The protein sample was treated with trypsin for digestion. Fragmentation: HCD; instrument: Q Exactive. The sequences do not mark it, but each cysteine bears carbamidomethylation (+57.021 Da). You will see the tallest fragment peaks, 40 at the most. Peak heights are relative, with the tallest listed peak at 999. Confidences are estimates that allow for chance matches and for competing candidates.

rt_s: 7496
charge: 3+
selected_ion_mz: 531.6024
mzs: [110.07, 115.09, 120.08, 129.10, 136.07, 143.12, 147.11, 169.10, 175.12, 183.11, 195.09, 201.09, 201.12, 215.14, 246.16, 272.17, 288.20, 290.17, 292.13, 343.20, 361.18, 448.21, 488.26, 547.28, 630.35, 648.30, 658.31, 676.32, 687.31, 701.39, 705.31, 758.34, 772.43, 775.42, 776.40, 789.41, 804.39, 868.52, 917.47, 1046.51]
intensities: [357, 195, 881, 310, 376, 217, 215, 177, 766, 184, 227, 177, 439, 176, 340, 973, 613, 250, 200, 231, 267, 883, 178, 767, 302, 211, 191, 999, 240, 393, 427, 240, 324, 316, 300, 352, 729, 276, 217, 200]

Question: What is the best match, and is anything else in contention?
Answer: KDFQGEVIEVSGER, confident

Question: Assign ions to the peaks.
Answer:
y6+: 676.32
y4+: 448.21
Imm-F: 120.08
y5+: 547.28
y1+: 175.12
b7+: 804.39
b6+: 705.31
y7+: 789.41
y3+: 361.18
b6-H2O+: 687.31
b8+: 917.47
b9+: 1046.51
y6-H2O+: 658.31

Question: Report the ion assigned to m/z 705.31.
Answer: The ion b6+ gives the peak at m/z 705.31; it corresponds to the first 6 residues (KDFQGE), charge 1+.